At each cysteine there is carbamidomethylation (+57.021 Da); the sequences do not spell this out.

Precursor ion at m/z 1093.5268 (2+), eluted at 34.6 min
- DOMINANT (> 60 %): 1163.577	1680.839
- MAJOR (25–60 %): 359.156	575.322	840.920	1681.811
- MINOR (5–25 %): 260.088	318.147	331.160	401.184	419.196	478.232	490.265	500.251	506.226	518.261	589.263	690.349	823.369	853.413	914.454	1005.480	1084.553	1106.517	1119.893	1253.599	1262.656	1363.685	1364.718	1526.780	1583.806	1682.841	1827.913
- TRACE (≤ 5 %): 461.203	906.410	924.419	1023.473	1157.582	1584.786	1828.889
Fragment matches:
- y5, 575.322
- y6 +D, 690.349
- y7 +Y, 853.413
- y10 +PNV, 1163.577
- y11 +V, 1262.656
- y12 +T, 1363.685
- y13 +Y, 1526.780
- y15 +PG, 1680.839
- y15++, 840.920
- y16 +F, 1827.913
- y16++, 914.454
- b3 +DSG, 260.088
- b4 +V, 359.156
- b5 +F, 506.226
- b8 +PGY, 823.369
- b9 +T, 924.419
- b10 +V, 1023.473
- b9-H2O, 906.410
- b10-H2O, 1005.480
- a4, 331.160
- a5, 478.232
- internal PGY, 318.147
- internal PGYT, 419.196
- internal PGYTV, 518.261
- internal PNVYD, 589.263
Rank 1: DSGVFPGYTVPNVYDPMISK
Est. probability: 99%
Mods: none
Chemical formula: C100H148N22O31S
Error: -0.5 ppm
Cleavages seen: 10 of 19
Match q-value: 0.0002
From protein: Propionyl-CoA carboxylase, alpha subunit (pccA, Q1DDA2)
Taxon: Myxococcus xanthus
Precursor neutral mass: 2185.039 Da
Stretches of unproven order: D1-G3, P6-G7, P11-V13, P16-K20

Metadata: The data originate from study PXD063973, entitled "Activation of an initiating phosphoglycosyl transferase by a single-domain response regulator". The biological material was derived from Myxococcus xanthus DK 1622. enzyme=trypsin. The measurements used Orbitrap Exploris 480 as the mass spectrometer and HCD for fragmentation.